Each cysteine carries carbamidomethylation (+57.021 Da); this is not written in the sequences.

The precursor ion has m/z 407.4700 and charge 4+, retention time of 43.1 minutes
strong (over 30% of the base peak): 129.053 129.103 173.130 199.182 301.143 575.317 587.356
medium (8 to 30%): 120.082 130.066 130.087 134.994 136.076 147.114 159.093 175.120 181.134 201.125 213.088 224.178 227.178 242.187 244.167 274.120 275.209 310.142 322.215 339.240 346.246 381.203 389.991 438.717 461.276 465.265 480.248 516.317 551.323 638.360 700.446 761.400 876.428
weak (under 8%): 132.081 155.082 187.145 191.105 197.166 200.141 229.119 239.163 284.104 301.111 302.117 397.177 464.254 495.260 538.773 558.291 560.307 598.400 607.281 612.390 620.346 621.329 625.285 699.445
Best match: KLPPDSLDWNDAKK (0.99)
Modifications: none
Molecular formula: C73H115N19O23
Theoretical neutral mass: 1625.8413 Da
Intensity explained: 38%
Source protein: FYVE, RhoGEF and PH domain-containing protein 4 (FGD4, Q96M96)
Residues: 365-378
Protein's organism: Homo sapiens
Residues whose order the peaks leave open: K1-L2, P4-D5
Ion assignments: {"129.103": "y1-H2O", "130.087": "y1-NH3", "147.114": "y1", "159.093": "immonium W", "224.178": "b2-H2O", "242.187": "b2", "275.209": "y2", "310.142": "internal-PPD", "322.215": "b3-NH3", "339.240": "b3", "346.246": "y3", "381.203": "y6 2+", "397.177": "internal-PPDS", "438.717": "y7 2+", "461.276": "y4", "495.260": "y8 2+", "538.773": "y9 2+", "551.323": "b5", "558.291": "y5-NH3", "575.317": "y5", "620.346": "b6-H2O", "621.329": "b6-NH3", "625.285": "internal-PPDSLD", "638.360": "b6", "761.400": "y6", "876.428": "y7"}

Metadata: This one is from Homo sapiens. Digest: trypsin. Fragmentation was carried out by HCD.